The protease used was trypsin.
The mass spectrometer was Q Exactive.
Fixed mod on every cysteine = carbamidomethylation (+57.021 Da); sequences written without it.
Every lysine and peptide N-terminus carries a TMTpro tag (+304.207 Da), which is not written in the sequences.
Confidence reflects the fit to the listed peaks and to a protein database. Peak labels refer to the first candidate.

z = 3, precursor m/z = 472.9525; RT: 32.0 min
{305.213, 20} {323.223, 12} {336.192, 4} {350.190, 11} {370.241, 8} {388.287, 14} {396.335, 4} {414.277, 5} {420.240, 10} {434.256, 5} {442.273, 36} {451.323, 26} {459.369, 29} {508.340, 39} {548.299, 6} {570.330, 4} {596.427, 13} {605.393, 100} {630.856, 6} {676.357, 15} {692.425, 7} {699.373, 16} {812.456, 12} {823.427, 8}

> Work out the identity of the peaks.
451.323 (y1 +K); 508.340 (y2 +G); 605.393 (y3 +P); 442.273 (b1 +H); 570.330 (b2 +Q); 699.373 (b3 +E); 350.190 (b3 2+); 812.456 (b4 +L); 414.277 (a1); 305.213 (intact tag)

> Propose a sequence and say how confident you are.
* HQELPGK (confidence 99%)

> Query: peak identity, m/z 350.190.
At m/z 350.190 the ion is b3 2+, which denotes the first 3 residues (HQE), charge 2+.

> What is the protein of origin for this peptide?
Mitochondrial ribosome-associated GTPase 2 (MTG2, Q9H4K7), residues 54 to 60.

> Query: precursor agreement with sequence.
Error -1.8 ppm vs. calculated m/z 472.9533.